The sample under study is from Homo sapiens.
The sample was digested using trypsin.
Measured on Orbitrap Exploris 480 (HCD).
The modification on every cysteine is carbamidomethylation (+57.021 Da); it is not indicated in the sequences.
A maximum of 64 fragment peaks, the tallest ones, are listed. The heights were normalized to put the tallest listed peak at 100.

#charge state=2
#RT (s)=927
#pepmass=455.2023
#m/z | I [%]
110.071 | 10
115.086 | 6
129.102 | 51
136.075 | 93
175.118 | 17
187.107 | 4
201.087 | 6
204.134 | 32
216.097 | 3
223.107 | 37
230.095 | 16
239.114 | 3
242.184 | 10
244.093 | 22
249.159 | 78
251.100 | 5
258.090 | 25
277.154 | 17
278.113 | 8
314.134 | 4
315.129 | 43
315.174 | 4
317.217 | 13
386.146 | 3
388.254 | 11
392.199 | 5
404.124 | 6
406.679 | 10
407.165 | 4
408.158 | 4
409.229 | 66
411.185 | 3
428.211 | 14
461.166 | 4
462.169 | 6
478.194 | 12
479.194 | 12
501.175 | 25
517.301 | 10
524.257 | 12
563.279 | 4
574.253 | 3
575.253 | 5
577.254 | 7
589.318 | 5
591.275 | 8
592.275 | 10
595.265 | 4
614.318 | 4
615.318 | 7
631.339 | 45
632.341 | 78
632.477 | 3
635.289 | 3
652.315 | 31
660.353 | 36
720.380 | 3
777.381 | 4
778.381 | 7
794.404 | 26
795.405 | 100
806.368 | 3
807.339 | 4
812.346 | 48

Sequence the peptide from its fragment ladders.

The precursor m/z of 455.2023 at charge 2+ translates to a neutral mass of 908.390 Da.

y series read C-terminus first; origin at water plus a proton (19.018):
y1 175.118: +156.100 = R
y3 409.229: +234.111 = a gap consistent with A + Y, or F + S, or H + P
y4 524.257: +115.028 = D
y5 652.315: +128.058 = Q
y6 812.346: +160.031 = C(+57.02)
Gap between the last y ion and the whole peptide (MH+): 97.05 = P

From the N-terminus, the b series, with one proton (1.007) as its origin:
b2 258.090: +257.083 = a gap consistent with C(+57.02) + P, or E + Q
b3 386.146: +128.056 = Q
b4 501.175: +115.029 = D
Difference between MH+ less water and the last b ion: 390.21 = an unassigned stretch

Together the steps give PCQD[gap 234.111]R, with each open stretch written as its mass.

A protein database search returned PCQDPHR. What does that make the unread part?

234.111: PH, 234.112 by calculation
Calculated mass 908.392 Da; observed 908.390 Da.

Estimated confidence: good, 95%
Fragment assignments: y3 = 409.229; y6 = 812.346; y5 = 652.315; b2 = 258.090; b4 = 501.175; y1 = 175.118; a2 = 230.095; y4 = 524.257; imm(H) = 110.071; y6++ = 406.679; CQD internal = 404.124; y3-NH3 = 392.199; b3 = 386.146; y5-NH3 = 635.289